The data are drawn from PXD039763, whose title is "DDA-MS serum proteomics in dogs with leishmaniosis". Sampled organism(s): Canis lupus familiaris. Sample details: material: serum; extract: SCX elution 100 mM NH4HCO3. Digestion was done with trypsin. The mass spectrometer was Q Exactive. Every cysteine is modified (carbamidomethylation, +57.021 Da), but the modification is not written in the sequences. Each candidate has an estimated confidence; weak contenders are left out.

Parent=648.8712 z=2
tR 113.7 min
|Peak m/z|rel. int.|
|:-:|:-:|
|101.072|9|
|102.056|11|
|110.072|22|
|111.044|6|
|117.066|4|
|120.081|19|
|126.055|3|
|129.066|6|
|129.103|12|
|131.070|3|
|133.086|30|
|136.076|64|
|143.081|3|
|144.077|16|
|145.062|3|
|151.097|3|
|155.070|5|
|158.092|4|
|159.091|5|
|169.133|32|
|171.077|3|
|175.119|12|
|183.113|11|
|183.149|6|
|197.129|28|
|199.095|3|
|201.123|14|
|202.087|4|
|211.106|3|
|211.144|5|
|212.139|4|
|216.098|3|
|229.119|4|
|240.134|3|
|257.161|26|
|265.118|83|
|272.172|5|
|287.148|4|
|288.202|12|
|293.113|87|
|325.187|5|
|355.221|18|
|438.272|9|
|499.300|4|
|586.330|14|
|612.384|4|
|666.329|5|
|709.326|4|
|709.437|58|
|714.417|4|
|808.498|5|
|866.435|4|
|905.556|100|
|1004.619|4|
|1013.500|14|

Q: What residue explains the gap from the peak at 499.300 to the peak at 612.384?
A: Observed difference: 113.084. Matching residue: leucine or isoleucine (L/I). Residue mass: 113.084.

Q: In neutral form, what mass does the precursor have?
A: 1295.728 Da, obtained as 2 × (m/z − 1.00728).

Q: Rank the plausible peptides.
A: YEVPVPLNIPR (firm, 99%)

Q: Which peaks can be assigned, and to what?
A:
175.119 → y1 +R
272.172 → y2 +P
499.300 → y4 +NI
612.384 → y5 +L
709.437 → y6 +P
355.221 → y6++
808.498 → y7 +V
905.556 → y8 +P
1004.619 → y9 +V
293.113 → b2 +YE
158.092 → y1-NH3
265.118 → a2
169.133 → internal VP-CO
183.149 → internal PL-CO
197.129 → internal VP
201.123 → internal EV-CO
211.106 → internal EV-H2O
211.144 → internal PL
229.119 → internal EV
325.187 → internal PLN
438.272 → internal PLNI
102.056 → imm(E)
136.076 → imm(Y)

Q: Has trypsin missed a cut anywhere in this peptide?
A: None present.